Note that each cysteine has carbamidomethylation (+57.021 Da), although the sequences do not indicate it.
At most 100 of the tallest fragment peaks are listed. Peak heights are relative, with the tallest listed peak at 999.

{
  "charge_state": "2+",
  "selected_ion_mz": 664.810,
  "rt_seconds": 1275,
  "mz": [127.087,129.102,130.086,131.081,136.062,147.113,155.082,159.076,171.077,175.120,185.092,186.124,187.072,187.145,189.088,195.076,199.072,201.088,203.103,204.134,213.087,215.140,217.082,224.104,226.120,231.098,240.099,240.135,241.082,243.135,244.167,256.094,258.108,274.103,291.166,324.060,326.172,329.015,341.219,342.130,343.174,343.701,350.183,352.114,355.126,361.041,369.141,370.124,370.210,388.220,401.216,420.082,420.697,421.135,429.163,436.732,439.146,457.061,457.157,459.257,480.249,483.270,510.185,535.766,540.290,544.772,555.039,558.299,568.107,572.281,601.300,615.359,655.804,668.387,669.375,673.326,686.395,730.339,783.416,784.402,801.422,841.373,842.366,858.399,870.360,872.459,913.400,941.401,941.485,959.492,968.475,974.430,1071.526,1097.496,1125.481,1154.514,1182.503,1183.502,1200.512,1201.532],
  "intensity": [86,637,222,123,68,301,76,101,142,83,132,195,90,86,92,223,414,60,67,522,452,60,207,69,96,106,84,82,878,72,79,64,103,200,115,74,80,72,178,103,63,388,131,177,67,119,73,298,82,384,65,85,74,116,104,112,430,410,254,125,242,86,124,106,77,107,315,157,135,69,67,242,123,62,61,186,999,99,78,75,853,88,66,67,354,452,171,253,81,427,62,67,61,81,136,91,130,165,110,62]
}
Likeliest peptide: [-17.0265]-QEESADARAPSGK
Est. probability: 0.99
PTMs: cyclisation to pyroglutamate on the N-terminus; Formula: C53H85N17O23; Intensity explained: 72%; Species: Homo sapiens; Observed mass: 1327.605 Da; Stretches of unproven order: Q1-E2
Ions assigned: 129.102 is y1-H2O+, 130.086 is y1-NH3+, 131.081 is internal SA-CO, 147.113 is y1+, 159.076 is internal SA, 185.092 is internal PS, 186.124 is y2-H2O+, 187.072 is internal AD, 189.088 is internal ES-CO, 199.072 is internal ES-H2O, 204.134 is y2+, 213.087 is a2+, 217.082 is internal ES, 241.082 is b2+, 256.094 is internal SAD-H2O, 258.108 is internal ADA, 274.103 is internal SAD, 291.166 is y3+, 342.130 is a3+, 343.174 is internal DAR, 343.701 is y7++, 352.114 is b3-H2O+, 370.124 is b3+, 370.210 is y4-H2O+, 388.220 is y4+, 401.216 is y8++, 429.163 is a4+, 436.732 is y9++, 439.146 is b4-H2O+, 457.157 is b4+, 459.257 is y5+, 480.249 is y10++, 510.185 is b5-H2O+, 535.766 is y11-H2O++, 544.772 is y11++, 615.359 is y6+, 655.804 is precursor-H2O++, 668.387 is y7-H2O+, 686.395 is y7+, 783.416 is y8-H2O+, 784.402 is y8-NH3+, 801.422 is y8+, 842.366 is a8+, 870.360 is b8+, 872.459 is y9+, 913.400 is a9+, 941.401 is b9+, 941.485 is y10-H2O+, 959.492 is y10+, 1125.481 is b11+, 1154.514 is a12+, 1182.503 is b12+, 1183.502 is b12+ iso1

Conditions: In terms of species, the sample is from Homo sapiens. Recorded for this sample: clinical group: histologically normal; time: fetal; material: heart; extract: basic reversed-phase peptide fractionation; method: basic reversed-phase fractionation, LTQ Orbitrap Elite; fraction: 18. Protease used: trypsin. Fragmentation used: HCD.